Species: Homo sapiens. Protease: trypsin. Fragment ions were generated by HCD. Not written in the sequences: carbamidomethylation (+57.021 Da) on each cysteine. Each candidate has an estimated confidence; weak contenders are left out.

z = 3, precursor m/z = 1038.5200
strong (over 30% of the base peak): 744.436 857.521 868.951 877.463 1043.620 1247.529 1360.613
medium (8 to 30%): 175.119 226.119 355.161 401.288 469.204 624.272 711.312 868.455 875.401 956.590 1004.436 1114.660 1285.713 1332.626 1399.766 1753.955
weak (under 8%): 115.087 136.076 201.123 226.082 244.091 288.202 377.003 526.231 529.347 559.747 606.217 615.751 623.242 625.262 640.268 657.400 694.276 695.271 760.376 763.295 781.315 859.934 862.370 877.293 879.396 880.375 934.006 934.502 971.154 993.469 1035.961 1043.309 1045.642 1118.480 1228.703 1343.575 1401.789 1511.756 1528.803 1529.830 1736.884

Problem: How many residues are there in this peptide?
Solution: 27 amino acid residues.

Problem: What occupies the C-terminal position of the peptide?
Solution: Arginine (R)

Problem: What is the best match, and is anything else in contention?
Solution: DINRNFDENEIPQENGNASVISQQIIR (90%)

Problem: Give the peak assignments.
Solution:
  877.46 y_16²⁺
  1360.61 b_11
  1247.53 b_10
  744.44 y_6
  857.52 y_7
  1043.62 y_9
  868.95 y_16-NH3²⁺
  355.16 internal PQE
  624.27 b_10²⁺
  956.59 y_8
  175.12 y_1
  1114.66 y_10
  1332.63 a_11
  1004.44 b_8
  226.12 internal PQ
  1399.77 y_13
  1285.71 y_12
  469.20 internal PQEN
  875.40 b_7
  868.46 y_16-H2O²⁺
  401.29 y_3
  640.27 internal PQENGN
  288.20 y_2
  1528.80 y_14
  1343.58 b_11-NH3
  1118.48 b_9
  529.35 y_4
  934.50 y_17²⁺ 13C
  657.40 y_5
  615.75 b_10-NH3²⁺
  1035.96 b_18²⁺
  1228.70 y_11
  559.75 b_9²⁺
  760.38 b_6
  934.01 y_17²⁺
  244.09 internal EN
  1736.88 y_16-NH3
  201.12 a_2
  226.08 internal EN-H2O

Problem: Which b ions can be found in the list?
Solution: b6, b7, b8, b9, b10, b11 and b18.

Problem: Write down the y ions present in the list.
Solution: y1, y2, y3, y4, y5, y6, y7, y8, y9, y10, y11, y12, y13, y14, y16 and y17.

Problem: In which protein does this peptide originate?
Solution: Vasculin (GPBP1, Q86WP2), residues 342 to 368.

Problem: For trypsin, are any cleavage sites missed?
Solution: 1; cleavage was missed after R4.